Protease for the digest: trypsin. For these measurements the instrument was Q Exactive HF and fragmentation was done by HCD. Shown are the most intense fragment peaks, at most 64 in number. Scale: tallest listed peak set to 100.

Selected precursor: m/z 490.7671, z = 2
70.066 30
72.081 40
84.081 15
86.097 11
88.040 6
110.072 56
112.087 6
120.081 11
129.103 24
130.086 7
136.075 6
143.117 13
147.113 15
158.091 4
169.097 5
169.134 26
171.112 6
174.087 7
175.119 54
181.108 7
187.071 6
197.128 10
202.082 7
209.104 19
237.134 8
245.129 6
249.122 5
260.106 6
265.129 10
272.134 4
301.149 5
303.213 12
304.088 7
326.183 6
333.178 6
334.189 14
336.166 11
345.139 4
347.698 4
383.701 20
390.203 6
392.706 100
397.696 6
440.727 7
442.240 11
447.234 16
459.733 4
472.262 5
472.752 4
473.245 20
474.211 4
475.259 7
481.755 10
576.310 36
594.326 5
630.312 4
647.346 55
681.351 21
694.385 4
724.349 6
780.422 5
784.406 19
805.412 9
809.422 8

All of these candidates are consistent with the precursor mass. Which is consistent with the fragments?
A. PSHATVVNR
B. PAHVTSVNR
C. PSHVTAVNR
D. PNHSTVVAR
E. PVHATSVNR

E = PVHATSVNR. b and y ion matches: 2 for A, 5 for B, 2 for C, 2 for D and 9 for E.

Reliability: 99%
What each peak is: 70.07 is imm. P | 72.08 is imm. V | 110.07 is imm. H | 112.09 is imm. R-NH3 | 158.09 is y1-NH3 | 169.13 is a2 | 175.12 is y1 | 181.11 is HA-CO internal | 197.13 is b2 | 209.10 is HA internal | 237.13 is VH internal | 272.13 is y2-NH3 | 301.15 is SVN internal | 334.19 is b3 | 383.70 is y7-H2O++ | 392.71 is y7++ | 442.24 is y8++ | 475.26 is y4 | 576.31 is y5 | 647.35 is y6 | 784.41 is y7